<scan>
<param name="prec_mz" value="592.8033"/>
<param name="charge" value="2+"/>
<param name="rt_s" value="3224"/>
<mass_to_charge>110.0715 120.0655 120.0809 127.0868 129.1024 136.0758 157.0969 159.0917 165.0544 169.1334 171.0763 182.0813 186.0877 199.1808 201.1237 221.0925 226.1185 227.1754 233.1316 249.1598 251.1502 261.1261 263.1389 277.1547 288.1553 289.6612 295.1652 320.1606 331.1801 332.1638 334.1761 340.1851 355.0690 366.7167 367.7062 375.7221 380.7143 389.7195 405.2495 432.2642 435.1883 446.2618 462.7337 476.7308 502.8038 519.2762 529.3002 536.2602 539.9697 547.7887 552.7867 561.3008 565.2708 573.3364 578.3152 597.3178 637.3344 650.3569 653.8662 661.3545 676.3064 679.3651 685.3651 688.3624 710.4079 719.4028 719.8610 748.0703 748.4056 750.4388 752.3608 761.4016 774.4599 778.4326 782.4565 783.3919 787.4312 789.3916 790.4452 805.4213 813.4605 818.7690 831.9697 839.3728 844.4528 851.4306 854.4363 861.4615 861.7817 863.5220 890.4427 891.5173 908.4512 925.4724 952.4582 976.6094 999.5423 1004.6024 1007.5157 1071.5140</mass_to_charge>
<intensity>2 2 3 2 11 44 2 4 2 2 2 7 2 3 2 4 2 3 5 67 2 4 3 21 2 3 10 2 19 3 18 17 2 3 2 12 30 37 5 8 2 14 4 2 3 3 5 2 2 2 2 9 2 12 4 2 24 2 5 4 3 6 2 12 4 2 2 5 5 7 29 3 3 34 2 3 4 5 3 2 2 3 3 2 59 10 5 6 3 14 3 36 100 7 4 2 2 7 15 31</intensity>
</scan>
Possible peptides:
1) IYGVDTRM[Oxidation]LT (99%)
Modifications: oxidation on M8
Theoretical neutral mass: 1183.5907 Da
Precursor mass error: +1.1 ppm
Bond coverage: 8 of 9
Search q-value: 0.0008
Protein match: Carbamoyl-phosphate synthase [ammonia], mitochondrial (CPS1, P31327)
Observed mass: 1183.592 Da
Order not shown by the fragments: T6-R7
Ions assigned: 120.0655: y1, 637.3344: y5, 752.3608: y6, 851.4306: y7, 908.4512: y8, 1071.5140: y9, 536.2602: y9^2+, 277.1547: b2, 334.1761: b3, 805.4213: b7, 952.4582: b8, 476.7308: b8^2+, 573.3364: y5-CH4SO, 688.3624: y6-CH4SO, 787.4312: y7-CH4SO, 844.4528: y8-CH4SO, 890.4427: y8-H2O, 1007.5157: y9-CH4SO, 249.1598: a2, 320.1606: internal YGV, 435.1883: internal YGVD, 136.0758: Imm-Y

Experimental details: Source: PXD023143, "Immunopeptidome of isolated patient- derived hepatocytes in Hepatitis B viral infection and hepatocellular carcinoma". In terms of species, the sample is from Homo sapiens. The sample: extract: HLA-I bound peptides (immunoprecipitation). Peptides analyzed as is, no protease digest. The instrument in this experiment was Orbitrap Fusion Lumos; ions were fragmented by HCD.